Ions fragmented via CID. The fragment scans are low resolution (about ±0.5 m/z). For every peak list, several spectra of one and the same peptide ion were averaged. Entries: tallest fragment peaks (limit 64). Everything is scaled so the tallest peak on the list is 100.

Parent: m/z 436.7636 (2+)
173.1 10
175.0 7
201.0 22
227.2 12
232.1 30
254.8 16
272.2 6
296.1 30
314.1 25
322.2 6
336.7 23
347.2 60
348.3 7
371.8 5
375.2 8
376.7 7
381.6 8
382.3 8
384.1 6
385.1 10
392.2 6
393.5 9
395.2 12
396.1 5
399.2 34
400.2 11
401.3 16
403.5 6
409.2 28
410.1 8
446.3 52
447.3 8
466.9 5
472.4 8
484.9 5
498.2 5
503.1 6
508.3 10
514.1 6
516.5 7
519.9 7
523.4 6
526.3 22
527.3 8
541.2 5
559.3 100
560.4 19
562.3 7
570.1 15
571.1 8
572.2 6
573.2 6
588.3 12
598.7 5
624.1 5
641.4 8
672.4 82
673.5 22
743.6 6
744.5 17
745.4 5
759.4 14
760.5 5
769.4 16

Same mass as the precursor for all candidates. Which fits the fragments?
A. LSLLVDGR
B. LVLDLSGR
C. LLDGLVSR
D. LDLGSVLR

Answer A: LSLLVDGR. b and y ions that find a matching peak: 12 for A, 4 for B, 4 for C and 3 for D.

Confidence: 99%
Interpreted peaks: 173.1 -> a2+, 175.0 -> y1+, 201.0 -> b2+, 232.1 -> y2+, 296.1 -> b3-H2O+, 314.1 -> b3+, 336.7 -> y6++, 347.2 -> y3+, 409.2 -> b4-H2O+, 410.1 -> b4-H2O+ isotope, 446.3 -> y4+, 447.3 -> y4+ isotope, 508.3 -> b5-H2O+, 526.3 -> b5+, 527.3 -> b5+ isotope, 541.2 -> y5-H2O+, 559.3 -> y5+, 560.4 -> y5+ isotope, 641.4 -> b6+, 672.4 -> y6+, 673.5 -> y6+ isotope, 759.4 -> y7+, 760.5 -> y7+ isotope